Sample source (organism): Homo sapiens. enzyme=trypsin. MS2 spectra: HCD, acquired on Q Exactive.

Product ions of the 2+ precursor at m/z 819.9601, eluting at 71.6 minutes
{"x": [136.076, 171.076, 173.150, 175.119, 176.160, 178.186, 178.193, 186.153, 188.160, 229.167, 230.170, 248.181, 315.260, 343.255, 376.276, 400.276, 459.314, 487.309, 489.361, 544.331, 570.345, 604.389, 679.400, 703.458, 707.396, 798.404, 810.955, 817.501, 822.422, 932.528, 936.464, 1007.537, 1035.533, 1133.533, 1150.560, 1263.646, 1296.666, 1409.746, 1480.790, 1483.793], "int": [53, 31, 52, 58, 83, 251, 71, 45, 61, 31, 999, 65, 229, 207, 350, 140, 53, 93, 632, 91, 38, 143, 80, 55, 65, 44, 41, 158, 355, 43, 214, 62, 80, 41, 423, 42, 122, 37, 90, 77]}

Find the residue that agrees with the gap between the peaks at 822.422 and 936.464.
With a residue mass of 114.043, asparagine (N) matches the gap of 114.042.

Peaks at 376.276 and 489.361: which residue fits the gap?
Observed 113.085, residue mass 113.084, matched to leucine or isoleucine (L/I).

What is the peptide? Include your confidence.
[TMT6plex]-IGSGYDNVDIK[TMT6plex]
Probability: 0.99

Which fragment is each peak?
230.170 tag ion; 489.361 y2; 1150.560 b9; 822.422 b6; 376.276 y1; 315.260 a1; 936.464 b7; 343.255 b1; 817.501 y5; 604.389 y3; 400.276 b2; 1296.666 y10; 487.309 b3; 544.331 b4; 1035.533 b8; 679.400 a5; 707.396 b5; 1007.537 a8; 703.458 y4; 136.076 immonium Y; 459.314 a3; 932.528 y6; 1263.646 b10; 810.955 prec-H2O++; 1133.533 b9-NH3